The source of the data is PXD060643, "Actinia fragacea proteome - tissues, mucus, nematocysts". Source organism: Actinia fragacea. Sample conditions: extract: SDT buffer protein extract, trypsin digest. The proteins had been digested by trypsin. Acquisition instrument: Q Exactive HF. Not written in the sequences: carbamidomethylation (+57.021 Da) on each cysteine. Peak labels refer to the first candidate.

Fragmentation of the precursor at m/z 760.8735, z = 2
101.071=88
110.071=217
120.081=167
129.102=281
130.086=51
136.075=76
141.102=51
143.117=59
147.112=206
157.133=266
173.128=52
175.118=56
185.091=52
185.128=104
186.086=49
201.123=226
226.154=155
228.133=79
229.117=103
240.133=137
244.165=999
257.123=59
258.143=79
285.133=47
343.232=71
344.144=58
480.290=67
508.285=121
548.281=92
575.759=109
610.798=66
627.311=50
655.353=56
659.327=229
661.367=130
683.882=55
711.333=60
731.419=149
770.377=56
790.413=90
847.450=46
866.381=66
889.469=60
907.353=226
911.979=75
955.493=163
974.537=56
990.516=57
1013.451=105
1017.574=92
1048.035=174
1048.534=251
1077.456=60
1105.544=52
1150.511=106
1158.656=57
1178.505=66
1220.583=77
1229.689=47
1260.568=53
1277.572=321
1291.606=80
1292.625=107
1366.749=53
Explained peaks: y1 = 147.112, y2 = 244.165, y8 = 866.381, y9 = 1013.451, y10 = 1150.511, y10++ = 575.759, y13++ = 711.333, b2 = 201.123, b3 = 258.143, b5 = 508.285, b6 = 655.353, b7 = 770.377, b12 = 1277.572, y1-H2O = 129.102, y1-NH3 = 130.086, y2-H2O = 226.154, b3-H2O = 240.133, a2 = 173.128, a5 = 480.290, HF internal = 285.133, immonium H = 110.071, immonium F = 120.081
ID: VTGIHFDFTSGDPK (99%)
Calculated mass: 1519.7307 Da; Precursor error: +1.1 ppm; Intensity explained: 49%; Bond coverage: 9 of 13; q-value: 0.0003; Protein: Plasminogen activator inhibitor 1 RNA-binding protein-like isoform X1 (LOC116301688, A0A6P8IIE3); Observed mass: 1519.732 Da